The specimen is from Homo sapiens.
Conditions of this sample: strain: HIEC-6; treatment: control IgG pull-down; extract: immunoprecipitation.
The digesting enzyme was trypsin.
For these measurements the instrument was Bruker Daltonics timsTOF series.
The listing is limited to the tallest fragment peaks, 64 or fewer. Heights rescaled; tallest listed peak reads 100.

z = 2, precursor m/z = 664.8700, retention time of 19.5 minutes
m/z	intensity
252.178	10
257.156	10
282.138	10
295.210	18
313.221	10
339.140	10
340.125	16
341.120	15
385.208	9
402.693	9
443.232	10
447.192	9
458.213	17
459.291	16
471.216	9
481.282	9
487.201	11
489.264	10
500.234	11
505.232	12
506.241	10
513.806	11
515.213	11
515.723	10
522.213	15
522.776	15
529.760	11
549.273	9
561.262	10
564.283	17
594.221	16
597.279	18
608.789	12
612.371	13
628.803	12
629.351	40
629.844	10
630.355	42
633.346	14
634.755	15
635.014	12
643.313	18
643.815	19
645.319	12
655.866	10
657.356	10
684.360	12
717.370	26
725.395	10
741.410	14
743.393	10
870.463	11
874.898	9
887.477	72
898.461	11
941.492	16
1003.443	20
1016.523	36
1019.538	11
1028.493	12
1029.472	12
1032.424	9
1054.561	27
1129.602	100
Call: (+42.01)-SKLAGLEEALQK
Conf.: 0.60
Competing matches: another sequence or form - 0.40
Measured neutral mass: 1327.725 Da
Annotated peaks: int KLA = 313.221 | y4+ = 459.291 | b5-H2O+ = 481.282 | b6+ = 612.371 | precursor-H2O++ = 655.866 | y6+ = 717.370 | b7+ = 741.410 | b8+ = 870.463 | y8+ = 887.477 | b9+ = 941.492 | b10+ = 1054.561